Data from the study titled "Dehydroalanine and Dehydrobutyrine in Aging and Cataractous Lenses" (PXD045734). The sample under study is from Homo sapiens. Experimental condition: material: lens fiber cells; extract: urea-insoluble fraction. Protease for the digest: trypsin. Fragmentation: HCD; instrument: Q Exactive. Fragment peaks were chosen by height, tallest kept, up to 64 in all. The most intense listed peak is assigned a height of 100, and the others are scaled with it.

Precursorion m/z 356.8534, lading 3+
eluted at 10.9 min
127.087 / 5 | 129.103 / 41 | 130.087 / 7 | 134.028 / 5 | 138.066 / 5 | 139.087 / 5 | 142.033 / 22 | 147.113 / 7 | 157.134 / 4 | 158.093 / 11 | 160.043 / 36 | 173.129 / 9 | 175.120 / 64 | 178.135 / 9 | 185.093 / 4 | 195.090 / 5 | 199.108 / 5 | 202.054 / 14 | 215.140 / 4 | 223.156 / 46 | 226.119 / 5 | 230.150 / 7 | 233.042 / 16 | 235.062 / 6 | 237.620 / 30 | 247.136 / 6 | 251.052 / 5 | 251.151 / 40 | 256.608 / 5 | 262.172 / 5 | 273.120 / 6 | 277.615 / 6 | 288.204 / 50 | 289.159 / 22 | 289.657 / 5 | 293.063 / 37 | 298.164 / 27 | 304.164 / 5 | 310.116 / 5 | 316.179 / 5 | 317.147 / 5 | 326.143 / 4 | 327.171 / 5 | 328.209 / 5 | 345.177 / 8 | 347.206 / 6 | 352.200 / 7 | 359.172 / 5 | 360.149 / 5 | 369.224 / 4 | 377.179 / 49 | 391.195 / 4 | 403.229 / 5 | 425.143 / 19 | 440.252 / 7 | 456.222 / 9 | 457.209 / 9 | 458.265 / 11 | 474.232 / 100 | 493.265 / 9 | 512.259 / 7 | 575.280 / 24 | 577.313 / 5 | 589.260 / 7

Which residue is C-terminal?
R, arginine.

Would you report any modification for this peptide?
The answer is no.

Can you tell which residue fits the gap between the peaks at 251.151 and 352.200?
A residue mass of 101.048, that of threonine (T), matches the observed gap of 101.049.

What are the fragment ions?
175.120 = y1 +R, 377.179 = y3 +SD, 474.232 = y4 +P, 237.620 = y4(2+), 589.260 = y5 +D, 251.151 = b2 +HI, 352.200 = b3 +T, 298.164 = b5(2+) +KD, 158.093 = y1-NH3, 273.120 = y2-NH3, 359.172 = y3-H2O, 360.149 = y3-NH3, 456.222 = y4-H2O, 457.209 = y4-NH3, 577.313 = b5-H2O, 289.159 = b5-H2O(2+), 223.156 = a2, 185.093 = int. PS, 215.140 = int. IT, 230.150 = int. TK, 345.177 = int. TKD, 458.265 = int. ITKD

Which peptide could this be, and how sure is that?
HITKDPSDR
How sure: 99%

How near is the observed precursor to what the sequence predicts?
Error +2.2 ppm vs. calculated m/z 356.8526.

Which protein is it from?
NADH-cytochrome b5 reductase 2 (CYB5R2, Q6BCY4), residues 168 to 176.